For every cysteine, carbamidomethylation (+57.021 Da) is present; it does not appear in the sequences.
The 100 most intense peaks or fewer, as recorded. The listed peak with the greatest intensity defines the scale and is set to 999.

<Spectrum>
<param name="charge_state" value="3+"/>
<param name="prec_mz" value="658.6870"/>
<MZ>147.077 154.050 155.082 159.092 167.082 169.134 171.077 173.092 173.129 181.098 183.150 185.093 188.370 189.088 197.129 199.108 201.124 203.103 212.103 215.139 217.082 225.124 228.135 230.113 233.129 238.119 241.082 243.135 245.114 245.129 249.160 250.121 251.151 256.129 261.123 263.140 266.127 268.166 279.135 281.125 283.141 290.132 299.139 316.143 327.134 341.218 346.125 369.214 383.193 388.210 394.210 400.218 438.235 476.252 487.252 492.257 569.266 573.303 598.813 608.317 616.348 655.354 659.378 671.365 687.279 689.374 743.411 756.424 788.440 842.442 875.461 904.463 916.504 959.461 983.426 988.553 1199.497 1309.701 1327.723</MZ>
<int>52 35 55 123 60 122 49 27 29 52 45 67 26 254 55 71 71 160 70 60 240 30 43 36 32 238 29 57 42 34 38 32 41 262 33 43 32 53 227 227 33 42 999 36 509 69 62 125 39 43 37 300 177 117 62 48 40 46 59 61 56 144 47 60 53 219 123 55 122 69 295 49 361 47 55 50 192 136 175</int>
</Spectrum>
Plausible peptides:
1. IHHTTVVQPNSIPSAIYP (very likely)
Modifications: none
Molecular formula: C90H140N24O26
Precursor mass error: +1.1 ppm
Bond coverage: 7 of 17
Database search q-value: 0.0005
Order not fixed by the main ion series: I1-H2, T4-V6, P9-I12, P13-I16, Y17-P18
Peak identities: b2 (251.151), y2-H2O (261.123), y2 (279.135), b3 (388.210), b11-H2O^2 (598.813), b12-H2O^2 (655.354), b6-H2O (671.365), b6 (689.374), b7 (788.440), b8 (916.504), b12-H2O (1309.701), b12 (1327.723)

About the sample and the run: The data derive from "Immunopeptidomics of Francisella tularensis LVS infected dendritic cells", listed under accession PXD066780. Protease: none. Instrument used: Q Exactive.